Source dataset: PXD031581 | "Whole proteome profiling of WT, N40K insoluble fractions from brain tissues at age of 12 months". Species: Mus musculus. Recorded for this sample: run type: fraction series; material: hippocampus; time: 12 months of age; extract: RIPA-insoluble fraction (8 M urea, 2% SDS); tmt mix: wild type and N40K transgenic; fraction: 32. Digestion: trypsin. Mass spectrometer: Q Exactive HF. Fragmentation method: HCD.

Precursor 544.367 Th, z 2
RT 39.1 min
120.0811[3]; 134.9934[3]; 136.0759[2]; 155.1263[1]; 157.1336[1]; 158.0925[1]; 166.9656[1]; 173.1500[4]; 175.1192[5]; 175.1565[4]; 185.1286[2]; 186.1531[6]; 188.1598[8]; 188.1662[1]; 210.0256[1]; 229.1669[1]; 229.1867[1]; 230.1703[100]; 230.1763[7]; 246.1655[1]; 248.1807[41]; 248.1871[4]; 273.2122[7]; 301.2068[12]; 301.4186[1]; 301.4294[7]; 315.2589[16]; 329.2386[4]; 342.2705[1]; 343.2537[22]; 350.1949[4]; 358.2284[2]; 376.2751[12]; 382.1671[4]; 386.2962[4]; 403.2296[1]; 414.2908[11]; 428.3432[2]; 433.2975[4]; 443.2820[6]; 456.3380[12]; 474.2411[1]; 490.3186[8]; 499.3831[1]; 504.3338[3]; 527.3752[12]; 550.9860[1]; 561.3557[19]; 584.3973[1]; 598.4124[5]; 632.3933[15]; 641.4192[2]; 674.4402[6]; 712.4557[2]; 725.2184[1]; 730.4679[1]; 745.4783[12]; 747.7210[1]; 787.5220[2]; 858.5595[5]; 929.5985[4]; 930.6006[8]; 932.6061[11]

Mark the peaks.
| m/z | ion |
|---|---|
| 376.2751 | y1 |
| 433.2975 | y2 |
| 490.3186 | y3 |
| 561.3557 | y4 |
| 632.3933 | y5 |
| 745.4783 | y6 |
| 343.2537 | b1 |
| 456.3380 | b2 |
| 527.3752 | b3 |
| 598.4124 | b4 |
| 712.4557 | b6 |
| 315.2589 | a1 |
| 428.3432 | a2 |
| 499.3831 | a3 |
| 230.1703 | cleaved tag |

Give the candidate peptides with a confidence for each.
[+229.1629]-ILAAGGK[+229.1629]
Certainty: 0.99
Close rivals: n/a

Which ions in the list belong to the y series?
y1, y2, y3, y4, y5 and y6.

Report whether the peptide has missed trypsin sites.
Missed cleavages: none.